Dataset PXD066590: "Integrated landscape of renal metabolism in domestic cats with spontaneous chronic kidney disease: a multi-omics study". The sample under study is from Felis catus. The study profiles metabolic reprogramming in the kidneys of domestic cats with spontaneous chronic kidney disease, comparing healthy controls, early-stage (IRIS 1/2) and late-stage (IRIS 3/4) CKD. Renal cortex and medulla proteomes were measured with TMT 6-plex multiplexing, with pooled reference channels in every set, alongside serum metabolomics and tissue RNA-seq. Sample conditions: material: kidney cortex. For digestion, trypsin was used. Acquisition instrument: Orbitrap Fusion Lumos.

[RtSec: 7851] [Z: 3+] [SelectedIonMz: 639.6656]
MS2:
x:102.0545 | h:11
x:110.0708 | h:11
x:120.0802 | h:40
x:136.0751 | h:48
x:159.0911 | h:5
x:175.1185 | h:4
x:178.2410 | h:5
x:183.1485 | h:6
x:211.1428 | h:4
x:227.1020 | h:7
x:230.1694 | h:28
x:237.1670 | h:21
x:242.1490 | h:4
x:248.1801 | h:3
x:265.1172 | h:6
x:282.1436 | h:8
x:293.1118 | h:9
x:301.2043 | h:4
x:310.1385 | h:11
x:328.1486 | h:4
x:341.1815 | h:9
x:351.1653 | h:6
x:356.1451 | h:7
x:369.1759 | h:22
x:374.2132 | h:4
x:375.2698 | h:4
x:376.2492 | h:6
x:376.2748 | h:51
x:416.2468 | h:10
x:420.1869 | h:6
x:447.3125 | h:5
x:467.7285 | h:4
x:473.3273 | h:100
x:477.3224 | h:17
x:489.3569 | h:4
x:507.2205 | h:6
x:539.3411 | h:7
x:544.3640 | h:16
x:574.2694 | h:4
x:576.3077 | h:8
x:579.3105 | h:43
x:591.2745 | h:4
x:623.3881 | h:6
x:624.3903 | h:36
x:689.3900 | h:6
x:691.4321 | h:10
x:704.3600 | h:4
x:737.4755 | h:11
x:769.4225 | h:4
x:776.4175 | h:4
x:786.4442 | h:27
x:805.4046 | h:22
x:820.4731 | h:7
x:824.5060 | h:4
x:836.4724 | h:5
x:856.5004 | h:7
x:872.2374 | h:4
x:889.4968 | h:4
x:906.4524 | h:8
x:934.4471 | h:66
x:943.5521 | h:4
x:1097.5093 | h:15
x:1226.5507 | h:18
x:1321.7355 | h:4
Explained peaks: y1 (376.27), y2 (473.33), y2 2+ (237.17), y3 (544.36), y4 (691.43), y5 (820.47), b1 (416.25), b2 (579.31), b4 (805.40), b5 (934.45), b6 (1097.51), b7 (1226.55), a5 (906.45), internal PE (227.10), internal EY-CO (265.12), internal EY (293.11), internal PEE (356.15), immonium E (102.05), immonium F (120.08), immonium Y (136.08), immonium W (159.09), whole tag (230.17)
Peptide call: (+229.16)-WYPEEYEFAPK(+229.16) (secure)
Mods: a TMT 6/10/11-plex tag on the N-terminus and a TMT 6/10/11-plex tag on K11 | Error: -0.6 ppm | Intensity explained: 64% | Bonds covered: 9 of 10 | From protein: Exonuclease domain-containing protein (REXO2, A0ABI7YM49) | Location: 179-189 | Taxon: Felis catus | Measured neutral mass: 1915.975 Da